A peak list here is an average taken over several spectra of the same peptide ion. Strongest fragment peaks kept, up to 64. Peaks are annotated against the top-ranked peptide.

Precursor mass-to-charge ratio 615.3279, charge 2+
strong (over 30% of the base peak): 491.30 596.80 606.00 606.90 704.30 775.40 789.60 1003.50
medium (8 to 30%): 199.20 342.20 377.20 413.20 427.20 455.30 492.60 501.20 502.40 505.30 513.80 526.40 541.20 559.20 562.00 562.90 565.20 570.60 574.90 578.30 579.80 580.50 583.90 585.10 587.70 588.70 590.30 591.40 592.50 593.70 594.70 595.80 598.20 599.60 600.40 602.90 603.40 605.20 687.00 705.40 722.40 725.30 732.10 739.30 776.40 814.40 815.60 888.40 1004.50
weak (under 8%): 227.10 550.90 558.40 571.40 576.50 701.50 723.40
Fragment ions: 377.20 [y3 +SDR] | 491.30 [y4 +N] | 590.30 [y5 +V] | 704.30 [y6 +N] | 775.40 [y7 +A] | 888.40 [y8 +I] | 1003.50 [y9 +D] | 502.40 [y9++] | 227.10 [b2 +LI] | 342.20 [b3 +D] | 455.30 [b4 +I] | 526.40 [b5 +A] | 722.40 [b7-NH3] | 199.20 [a2] | 606.00 [prec-H2O++] | 591.40 [y5 isotope] | 705.40 [y6 isotope] | 723.40 [b7-NH3 isotope] | 776.40 [y7 isotope] | 1004.50 [y9 isotope]
Peptide call: LIDIANVNSDR (near certain)
Calculated mass: 1228.6412 Da; Matched intensity: 44%; Backbone bonds with an ion: 7 of 10; Protein's organism: Schizosaccharomyces pombe

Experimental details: The analysed material came from Schizosaccharomyces pombe. Fragmentation used: CID. Low-resolution MS/MS; allow 0.5 m/z on fragment masses.